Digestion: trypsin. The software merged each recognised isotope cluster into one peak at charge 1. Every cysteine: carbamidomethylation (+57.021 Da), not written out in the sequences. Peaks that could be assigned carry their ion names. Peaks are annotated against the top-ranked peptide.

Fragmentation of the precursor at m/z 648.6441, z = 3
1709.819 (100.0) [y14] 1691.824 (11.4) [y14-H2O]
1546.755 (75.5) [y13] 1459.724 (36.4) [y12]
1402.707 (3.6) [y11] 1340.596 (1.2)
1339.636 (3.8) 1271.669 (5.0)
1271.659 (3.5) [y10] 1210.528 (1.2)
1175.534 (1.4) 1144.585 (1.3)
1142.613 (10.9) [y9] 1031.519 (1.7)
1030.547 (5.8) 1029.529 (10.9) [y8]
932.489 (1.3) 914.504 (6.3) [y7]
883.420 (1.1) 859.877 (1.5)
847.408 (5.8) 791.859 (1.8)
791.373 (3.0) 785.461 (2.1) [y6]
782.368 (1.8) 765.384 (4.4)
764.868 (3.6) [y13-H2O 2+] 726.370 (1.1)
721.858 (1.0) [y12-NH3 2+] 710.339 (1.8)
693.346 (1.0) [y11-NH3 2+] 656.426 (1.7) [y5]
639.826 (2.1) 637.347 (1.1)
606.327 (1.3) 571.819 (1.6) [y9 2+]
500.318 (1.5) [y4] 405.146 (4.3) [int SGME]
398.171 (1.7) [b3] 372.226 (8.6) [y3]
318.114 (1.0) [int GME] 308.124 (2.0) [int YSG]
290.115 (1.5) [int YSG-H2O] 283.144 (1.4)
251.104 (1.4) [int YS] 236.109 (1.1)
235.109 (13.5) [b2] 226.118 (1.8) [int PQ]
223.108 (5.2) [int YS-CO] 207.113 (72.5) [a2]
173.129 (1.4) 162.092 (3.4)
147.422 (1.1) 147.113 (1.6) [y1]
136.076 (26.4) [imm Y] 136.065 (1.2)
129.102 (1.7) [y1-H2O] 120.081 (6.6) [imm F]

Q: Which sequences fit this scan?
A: SFYSGMEIDEERKPQK (very high)

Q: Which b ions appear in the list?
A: b2 and b3.